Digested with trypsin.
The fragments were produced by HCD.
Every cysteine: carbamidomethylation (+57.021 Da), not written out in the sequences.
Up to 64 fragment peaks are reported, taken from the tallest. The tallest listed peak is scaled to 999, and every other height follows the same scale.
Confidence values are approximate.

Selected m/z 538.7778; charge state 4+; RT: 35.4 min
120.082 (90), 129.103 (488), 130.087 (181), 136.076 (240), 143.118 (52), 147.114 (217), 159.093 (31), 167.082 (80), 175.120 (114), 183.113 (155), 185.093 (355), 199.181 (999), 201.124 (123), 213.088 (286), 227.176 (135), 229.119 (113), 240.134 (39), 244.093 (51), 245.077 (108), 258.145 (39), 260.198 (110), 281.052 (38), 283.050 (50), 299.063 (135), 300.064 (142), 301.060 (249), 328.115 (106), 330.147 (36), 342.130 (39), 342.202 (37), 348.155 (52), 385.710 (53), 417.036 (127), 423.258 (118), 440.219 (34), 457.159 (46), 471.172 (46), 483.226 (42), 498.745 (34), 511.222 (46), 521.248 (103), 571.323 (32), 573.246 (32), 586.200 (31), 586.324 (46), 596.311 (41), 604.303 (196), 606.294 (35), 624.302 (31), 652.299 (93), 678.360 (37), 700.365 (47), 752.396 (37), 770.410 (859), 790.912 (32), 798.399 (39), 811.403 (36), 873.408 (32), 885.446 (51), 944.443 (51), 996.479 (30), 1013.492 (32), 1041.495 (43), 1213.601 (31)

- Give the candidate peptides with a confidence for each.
  IIDPDEEKAKQDPSYYLK, near certain

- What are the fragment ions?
  a2 at 199.181 | y6 at 770.410 | y1-H2O at 129.103 | internal-PS at 185.093 | internal-DP at 213.088 | Imm-Y at 136.076 | y1 at 147.114 | y15+++ at 604.303 | y1-NH3 at 130.087 | b2 at 227.176 | internal-ID-CO at 201.124 | y3 at 423.258 | internal-ID at 229.119 | y2 at 260.198 | internal-DE at 245.077 | internal-DPD at 328.115 | internal-PS-H2O at 167.082 | y6++ at 385.710 | internal-PSY at 348.155 | internal-QD at 244.093 | y7 at 885.446 | internal-DPDE at 457.159 | internal-PDEE at 471.172 | internal-PSYY at 511.222 | y4 at 586.324 | internal-EK at 258.145 | internal-EK-H2O at 240.134 | internal-PDE at 342.130 | y6-H2O at 752.396 | b3 at 342.202 | internal-PSY-H2O at 330.147 | internal-YYL at 440.219 | y8-NH3++ at 498.745 | y13-H2O++ at 790.912 | y8 at 1013.492 | internal-PSYYL at 624.302 | y8-NH3 at 996.479

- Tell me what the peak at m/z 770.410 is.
  You are looking at y6 at m/z 770.410, which corresponds to the last 6 residues (PSYYLK), charge 1+.

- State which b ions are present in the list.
  b2 and b3.

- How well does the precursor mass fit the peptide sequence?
  The m/z calculates to 538.7757, so the error is +4.0 ppm.